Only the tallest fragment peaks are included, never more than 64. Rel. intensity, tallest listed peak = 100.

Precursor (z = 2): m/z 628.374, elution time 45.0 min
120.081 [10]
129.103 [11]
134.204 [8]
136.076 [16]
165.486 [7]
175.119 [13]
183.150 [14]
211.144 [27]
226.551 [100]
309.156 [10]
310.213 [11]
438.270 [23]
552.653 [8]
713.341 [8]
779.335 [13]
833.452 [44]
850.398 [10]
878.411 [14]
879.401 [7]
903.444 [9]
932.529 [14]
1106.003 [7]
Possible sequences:
* IPIVPSPNPPPK (very likely)
Modified residues: none
Monoisotopic mass: 1254.7336 Da
Intensity explained: 40%
Cleavages seen: 4 of 11
Order not shown by the fragments: I1-P2, P5-N8, P9-K12
Labelled peaks: 833.452 y8; 211.144 b2; 438.270 y4; 183.150 a2; 932.529 y9; 310.213 PIV internal; 129.103 y1-H2O; 309.156 PNP internal

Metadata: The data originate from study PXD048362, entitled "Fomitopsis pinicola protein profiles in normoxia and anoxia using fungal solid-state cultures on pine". Biological source: Fomitopsis pinicola. The digesting enzyme was trypsin. MS instrument: Orbitrap Exploris 480.